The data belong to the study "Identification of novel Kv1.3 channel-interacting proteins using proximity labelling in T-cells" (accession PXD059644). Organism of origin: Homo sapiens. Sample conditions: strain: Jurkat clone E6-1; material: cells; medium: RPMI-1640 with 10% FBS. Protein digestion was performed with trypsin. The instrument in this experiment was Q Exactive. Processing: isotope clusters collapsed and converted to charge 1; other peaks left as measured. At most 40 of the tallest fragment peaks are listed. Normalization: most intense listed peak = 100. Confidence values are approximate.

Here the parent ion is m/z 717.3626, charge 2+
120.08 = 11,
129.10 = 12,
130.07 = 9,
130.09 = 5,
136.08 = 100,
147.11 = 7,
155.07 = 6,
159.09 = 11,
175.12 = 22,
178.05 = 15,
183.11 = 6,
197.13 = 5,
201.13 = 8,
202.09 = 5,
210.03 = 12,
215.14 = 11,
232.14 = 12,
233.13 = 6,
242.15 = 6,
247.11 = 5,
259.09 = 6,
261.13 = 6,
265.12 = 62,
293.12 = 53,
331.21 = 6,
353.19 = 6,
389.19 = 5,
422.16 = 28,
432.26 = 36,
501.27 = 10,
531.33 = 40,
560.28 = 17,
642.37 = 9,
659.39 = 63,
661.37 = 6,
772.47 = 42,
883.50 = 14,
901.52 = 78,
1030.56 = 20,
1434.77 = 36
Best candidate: RC[+57.0215]SEELVKQER [99%]
Elemental formula: C57H100N20O21S
Monoisotopic mass: 1432.7093 Da
Mass error: +1.0 ppm
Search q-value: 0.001
Species: Homo sapiens
Observed mass: 1432.711 Da
Stretches of unproven order: R1-S3, V7-E10
Explained peaks: 901.52 is y7; 659.39 is y5; 772.47 is y6; 175.12 is y1; 1030.56 is y8; 883.50 is y7-18